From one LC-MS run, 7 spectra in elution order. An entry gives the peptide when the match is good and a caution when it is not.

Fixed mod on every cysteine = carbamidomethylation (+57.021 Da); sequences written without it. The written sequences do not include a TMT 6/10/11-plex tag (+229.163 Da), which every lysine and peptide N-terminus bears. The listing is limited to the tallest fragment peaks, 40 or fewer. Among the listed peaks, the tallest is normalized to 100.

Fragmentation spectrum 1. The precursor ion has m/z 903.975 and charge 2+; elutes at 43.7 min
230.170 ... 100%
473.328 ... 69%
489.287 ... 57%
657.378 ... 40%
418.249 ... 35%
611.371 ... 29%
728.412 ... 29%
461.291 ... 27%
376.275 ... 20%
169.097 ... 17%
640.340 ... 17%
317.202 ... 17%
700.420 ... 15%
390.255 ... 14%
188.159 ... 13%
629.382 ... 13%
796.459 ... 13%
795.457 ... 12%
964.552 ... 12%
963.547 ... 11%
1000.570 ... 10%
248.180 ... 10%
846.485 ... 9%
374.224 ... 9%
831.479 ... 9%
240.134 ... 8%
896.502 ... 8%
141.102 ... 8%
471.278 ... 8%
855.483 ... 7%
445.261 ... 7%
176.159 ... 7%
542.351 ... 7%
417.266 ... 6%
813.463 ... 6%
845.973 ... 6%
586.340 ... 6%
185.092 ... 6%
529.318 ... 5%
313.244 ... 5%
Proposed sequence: STAPAAPAPSSS[Phospho]PK
Certainty: 95%
Intensity explained: 72%
Bonds covered: 9 of 13
Measured neutral mass: 1805.935 Da
Cleavage: one end was not made by the enzyme
Order not shown by the fragments: P7-A8, P9-S12
Annotation:
whole tag 230.17
y2 473.33
b3 489.29
b5 657.38
b2 418.25
b6 728.41
a3 461.29
y1 376.28
int AP 169.10
b1 317.20
a6 700.42
a2 390.26
y4-H3PO4 629.38
int APA 240.13
b8 896.50
int AP-CO 141.10
b3-H2O 471.28
y3-H3PO4 542.35
y6-H3PO4 813.46
b4 586.34
int PS 185.09

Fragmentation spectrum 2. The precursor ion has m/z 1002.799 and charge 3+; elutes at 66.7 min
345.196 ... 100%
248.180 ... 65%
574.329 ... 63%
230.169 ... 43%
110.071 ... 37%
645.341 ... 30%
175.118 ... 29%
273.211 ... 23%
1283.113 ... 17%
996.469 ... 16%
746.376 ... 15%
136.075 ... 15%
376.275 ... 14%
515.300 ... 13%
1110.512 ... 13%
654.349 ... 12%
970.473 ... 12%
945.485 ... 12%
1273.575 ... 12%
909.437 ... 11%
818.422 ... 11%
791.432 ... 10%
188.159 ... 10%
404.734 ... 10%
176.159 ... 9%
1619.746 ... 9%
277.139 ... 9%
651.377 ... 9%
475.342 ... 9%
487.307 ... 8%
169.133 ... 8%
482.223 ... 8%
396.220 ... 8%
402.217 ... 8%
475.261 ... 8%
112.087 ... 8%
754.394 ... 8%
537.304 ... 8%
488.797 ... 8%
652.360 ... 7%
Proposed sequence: N[Deamidated]GLHRPVS[Phospho]TDFAQYNSYGDVSGGVR
Certainty: 90%
Intensity explained: 69%
Bonds covered: 14 of 24
Measured neutral mass: 3005.375 Da
Order not shown by the fragments: P6-D10, F11-Q13, G18-D19, S21-V24
Annotation:
b1 345.20
y6 574.33
whole tag 230.17
H immonium 110.07
b10-H3PO4++ 645.34
y1 175.12
y10 996.47
y8 746.38
Y immonium 136.08
b3 515.30
y11 1110.51
y12 1273.58
y9 909.44
b13-H3PO4++ 818.42
b5-NH3 791.43
b5++ 404.73
y15 1619.75
a3 487.31
b5-NH3++ 396.22
b2 402.22
y5 475.26
R-NH3 immonium 112.09
b12-H3PO4++ 754.39
b8-H3PO4++ 537.30
b4 652.36

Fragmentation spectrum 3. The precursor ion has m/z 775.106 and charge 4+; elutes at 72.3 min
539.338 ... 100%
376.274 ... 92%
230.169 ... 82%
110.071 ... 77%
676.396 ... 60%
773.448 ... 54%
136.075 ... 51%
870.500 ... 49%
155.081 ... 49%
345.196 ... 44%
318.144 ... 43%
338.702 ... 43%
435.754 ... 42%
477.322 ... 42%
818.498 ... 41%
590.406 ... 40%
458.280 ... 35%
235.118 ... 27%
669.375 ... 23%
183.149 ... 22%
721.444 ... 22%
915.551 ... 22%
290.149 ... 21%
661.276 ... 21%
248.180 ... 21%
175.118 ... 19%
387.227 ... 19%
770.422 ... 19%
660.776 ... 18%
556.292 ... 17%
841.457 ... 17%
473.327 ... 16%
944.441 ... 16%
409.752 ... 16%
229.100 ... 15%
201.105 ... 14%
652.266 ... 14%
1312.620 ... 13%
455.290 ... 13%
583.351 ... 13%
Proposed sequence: RS[Phospho]QS[Phospho]S[Phospho]SQGDNPLAPGYLPPHYK
Certainty: 20%
Competing matches: RS[Phospho]QSS[Phospho]S[Phospho]QGDNPLAPGYLPPHYK (20%); RS[Phospho]QS[Phospho]SS[Phospho]QGDNPLAPGYLPPHYK (15%); RS[Phospho]QSS[Phospho]SQGDNPLAPGY[Phospho]LPPHYK (5%)
The fragments leave the site open.
Measured neutral mass: 3096.395 Da
Annotation (top candidate):
y2 539.34
y1 376.27
whole tag 230.17
H immonium 110.07
y3 676.40
y4 773.45
Y immonium 136.08
y5 870.50
int PG 155.08
int PGY 318.14
y3++ 338.70
y5++ 435.75
int PH 235.12
y4++ 387.23
b2-H3PO4 455.29
b3-H3PO4 583.35

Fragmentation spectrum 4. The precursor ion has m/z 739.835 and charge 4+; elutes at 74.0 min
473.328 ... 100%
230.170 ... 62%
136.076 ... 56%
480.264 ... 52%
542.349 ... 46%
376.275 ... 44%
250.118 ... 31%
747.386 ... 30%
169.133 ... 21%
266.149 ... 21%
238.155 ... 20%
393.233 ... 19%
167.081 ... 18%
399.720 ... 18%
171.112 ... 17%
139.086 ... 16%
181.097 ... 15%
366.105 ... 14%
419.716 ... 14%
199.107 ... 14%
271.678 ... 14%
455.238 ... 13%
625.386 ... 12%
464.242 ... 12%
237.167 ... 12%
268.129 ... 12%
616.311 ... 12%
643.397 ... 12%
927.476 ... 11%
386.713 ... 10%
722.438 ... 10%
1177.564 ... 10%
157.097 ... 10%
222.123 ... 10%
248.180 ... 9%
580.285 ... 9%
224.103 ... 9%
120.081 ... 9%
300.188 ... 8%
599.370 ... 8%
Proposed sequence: YSPTS[Phospho]PTYSPTSPVYT[Phospho]PTS[Phospho]PK
Certainty: 30%
Competing matches: YSPTS[Phospho]PTYS[Phospho]PTSPVYTPTS[Phospho]PK (20%); YSPTS[Phospho]PTYSPTS[Phospho]PVYTPTS[Phospho]PK (15%); YSPTS[Phospho]PTYSPTSPVY[Phospho]TPTS[Phospho]PK (5%)
The fragments leave the site open.
Measured neutral mass: 2955.311 Da
Annotation (top candidate):
y2 473.33
whole tag 230.17
Y immonium 136.08
b2 480.26
y3-H3PO4 542.35
y1 376.28
b5-H3PO4 747.39
b1 393.23
int PT-CO 171.11
int PT-H2O 181.10
int PTS[Phospho] 366.11
y5++ 419.72
int PT 199.11
y3-H3PO4++ 271.68
y2++ 237.17
y4-H3PO4 643.40

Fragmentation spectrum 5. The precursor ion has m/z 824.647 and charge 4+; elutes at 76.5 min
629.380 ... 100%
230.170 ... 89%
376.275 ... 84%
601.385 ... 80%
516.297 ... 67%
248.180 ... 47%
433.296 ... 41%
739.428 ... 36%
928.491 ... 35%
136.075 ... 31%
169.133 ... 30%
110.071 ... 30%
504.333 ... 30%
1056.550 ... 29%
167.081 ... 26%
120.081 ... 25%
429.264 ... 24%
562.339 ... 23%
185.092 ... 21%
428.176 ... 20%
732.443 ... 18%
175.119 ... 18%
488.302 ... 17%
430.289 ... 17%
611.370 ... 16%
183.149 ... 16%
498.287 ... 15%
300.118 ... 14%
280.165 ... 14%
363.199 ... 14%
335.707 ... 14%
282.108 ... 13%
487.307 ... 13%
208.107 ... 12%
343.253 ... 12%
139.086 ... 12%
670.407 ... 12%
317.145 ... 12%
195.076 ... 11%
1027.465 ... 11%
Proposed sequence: AQSLPSDQPVGTFS[Phospho]PLTTSDTSS[Phospho]PQK with an M+1 precursor
Certainty: 35%
Competing matches: AQSLPSDQPVGTFSPLTTS[Phospho]DTSS[Phospho]PQK with an M+1 precursor (10%); AQSLPSDQPVGTFSPLTTSDTS[Phospho]S[Phospho]PQK with an M+1 precursor (10%); AQSLPSDQPVGTFSPLTTSDT[Phospho]SS[Phospho]PQK with an M+1 precursor (10%)
The fragments leave the site open.
Measured neutral mass: 3294.559 Da (M+1 peak)
Annotation (top candidate):
b4 629.38
whole tag 230.17
y1 376.28
y3 601.39
b3 516.30
b7 928.49
y2 504.33
b8 1056.55
int PS-H2O 167.08
F immonium 120.08
b2 429.26
int PS 185.09
int PSDQ 428.18
a3 488.30
b4-H2O 611.37
b3-H2O 498.29
int PSD 300.12
y4-H3PO4++ 335.71
int PSD-H2O 282.11
y2-NH3 487.31
y4-H3PO4 670.41

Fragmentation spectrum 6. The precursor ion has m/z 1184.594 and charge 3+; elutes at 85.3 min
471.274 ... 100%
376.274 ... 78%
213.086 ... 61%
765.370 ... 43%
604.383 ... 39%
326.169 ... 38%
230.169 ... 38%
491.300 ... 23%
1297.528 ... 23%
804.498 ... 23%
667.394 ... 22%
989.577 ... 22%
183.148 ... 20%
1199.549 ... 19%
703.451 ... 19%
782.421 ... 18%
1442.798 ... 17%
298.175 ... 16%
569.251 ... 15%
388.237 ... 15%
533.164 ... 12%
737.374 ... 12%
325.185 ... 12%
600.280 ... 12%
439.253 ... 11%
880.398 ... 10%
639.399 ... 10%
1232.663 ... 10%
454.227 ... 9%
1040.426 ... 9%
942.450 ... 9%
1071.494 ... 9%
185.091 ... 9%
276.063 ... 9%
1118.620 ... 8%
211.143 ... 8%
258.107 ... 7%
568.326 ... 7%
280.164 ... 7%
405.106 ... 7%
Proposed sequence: SAT[Phospho]PVNCEQPDILVSSTPINEGQTVLDK with an M+1 precursor
Certainty: 90%
Intensity explained: 80%
Bonds covered: 12 of 27
Measured neutral mass: 3550.760 Da (M+1 peak)
Order not shown by the fragments: S1-A2, P4-V5, N6-T17, P18-I19, G22-Q23
Annotation:
b3-H3PO4 471.27
y1 376.27
int PD 213.09
b5 765.37
y3 604.38
int PDI 326.17
whole tag 230.17
y2 491.30
y5 804.50
b5-H3PO4 667.39
y7 989.58
int PI-CO 183.15
y4 703.45
y11 1442.80
b3 569.25
b2 388.24
a5 737.37
int PIN 325.19
int PDIL 439.25
y9 1232.66
int QPDI 454.23
int PD-CO 185.09
y8 1118.62
int PI 211.14
int EQ 258.11
b4-H3PO4 568.33

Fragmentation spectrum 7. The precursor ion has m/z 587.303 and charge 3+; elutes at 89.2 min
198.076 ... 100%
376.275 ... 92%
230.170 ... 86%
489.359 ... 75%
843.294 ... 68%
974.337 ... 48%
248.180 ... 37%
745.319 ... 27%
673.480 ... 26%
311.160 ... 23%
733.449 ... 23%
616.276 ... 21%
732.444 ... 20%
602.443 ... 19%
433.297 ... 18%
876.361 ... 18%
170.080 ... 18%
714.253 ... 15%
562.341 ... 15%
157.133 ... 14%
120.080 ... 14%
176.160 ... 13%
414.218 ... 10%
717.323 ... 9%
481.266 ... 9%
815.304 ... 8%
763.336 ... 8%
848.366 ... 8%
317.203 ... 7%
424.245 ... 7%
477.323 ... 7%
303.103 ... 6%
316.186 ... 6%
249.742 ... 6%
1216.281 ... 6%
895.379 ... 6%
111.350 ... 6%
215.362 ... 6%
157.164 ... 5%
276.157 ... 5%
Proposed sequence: SDS[Phospho]DEMLAILK
Certainty: 95%
Intensity explained: 57%
Bonds covered: 8 of 10
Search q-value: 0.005
Measured neutral mass: 1758.887 Da
Cleavage: one end was not made by the enzyme
Order not shown by the fragments: D2-D4
Annotation:
y1 376.28
whole tag 230.17
y2 489.36
b5 843.29
b6 974.34
b5-H3PO4 745.32
y4 673.48
b4-H3PO4 616.28
y3 602.44
b6-H3PO4 876.36
b4 714.25
b2-H2O 414.22
a5 815.30
b1 317.20

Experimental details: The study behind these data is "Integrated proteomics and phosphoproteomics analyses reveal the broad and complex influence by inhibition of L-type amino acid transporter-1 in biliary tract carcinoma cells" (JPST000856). organism=Homo sapiens. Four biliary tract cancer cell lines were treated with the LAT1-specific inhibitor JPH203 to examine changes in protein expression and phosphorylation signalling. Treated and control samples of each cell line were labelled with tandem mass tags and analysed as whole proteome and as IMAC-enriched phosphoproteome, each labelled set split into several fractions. Experimental condition: strain: KKU-213; material: biliary tract cancer cells; extract: IMAC phosphopeptide enrichment. The peptides come from proteins digested with trypsin. Data were collected on Q Exactive.